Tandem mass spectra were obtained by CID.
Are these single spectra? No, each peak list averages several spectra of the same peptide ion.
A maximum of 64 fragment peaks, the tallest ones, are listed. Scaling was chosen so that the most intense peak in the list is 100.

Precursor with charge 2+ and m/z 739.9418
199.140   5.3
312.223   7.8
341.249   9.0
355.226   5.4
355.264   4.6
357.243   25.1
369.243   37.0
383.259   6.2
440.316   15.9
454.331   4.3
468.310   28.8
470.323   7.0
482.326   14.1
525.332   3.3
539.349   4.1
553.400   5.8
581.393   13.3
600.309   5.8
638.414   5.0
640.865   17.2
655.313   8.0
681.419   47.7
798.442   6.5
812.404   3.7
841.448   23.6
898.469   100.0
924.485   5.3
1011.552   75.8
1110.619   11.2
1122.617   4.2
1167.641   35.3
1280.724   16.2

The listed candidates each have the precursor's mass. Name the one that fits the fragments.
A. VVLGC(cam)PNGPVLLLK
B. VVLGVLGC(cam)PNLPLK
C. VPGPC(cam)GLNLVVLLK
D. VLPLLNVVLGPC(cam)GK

Option B.

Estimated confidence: 99%
Marked peaks: 199.140 b2 | 312.223 b3 | 341.249 a4 | 357.243 y3 | 369.243 b4 | 383.259 int(LGVL) | 440.316 a5 | 468.310 b5 | 470.323 y4 | 553.400 a6 | 581.393 b6 | 638.414 b7 | 640.865 y12^2+ | 681.419 y6 | 798.442 b8 | 841.448 y7 | 898.469 y8 | 1011.552 y9 | 1110.619 y10 | 1122.617 b11 | 1167.641 y11 | 1280.724 y12